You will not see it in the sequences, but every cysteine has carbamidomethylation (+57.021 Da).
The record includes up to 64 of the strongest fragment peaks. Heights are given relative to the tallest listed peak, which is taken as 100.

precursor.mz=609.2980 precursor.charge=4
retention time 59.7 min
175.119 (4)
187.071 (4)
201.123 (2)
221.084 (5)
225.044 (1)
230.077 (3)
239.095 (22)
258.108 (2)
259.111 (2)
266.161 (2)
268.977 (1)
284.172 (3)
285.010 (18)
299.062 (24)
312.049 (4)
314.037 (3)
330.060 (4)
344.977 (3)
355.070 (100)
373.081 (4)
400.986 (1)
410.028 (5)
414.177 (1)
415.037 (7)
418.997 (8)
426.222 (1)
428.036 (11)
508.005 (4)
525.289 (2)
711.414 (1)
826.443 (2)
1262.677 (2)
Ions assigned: 284.17: y2, 711.41: y6, 826.44: y7, 1262.68: y11, 230.08: b2, 266.16: y2-18
Peptide call: NDTEWFEHLPPEIDSQLVHK [highly likely, 90%]
Calculated mass: 2433.1601 Da; Precursor mass error: +1.2 ppm; Matched intensity: 5%; Cleavages seen: 5 of 19; Precursor neutral mass: 2433.163 Da

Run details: The digesting enzyme was trypsin.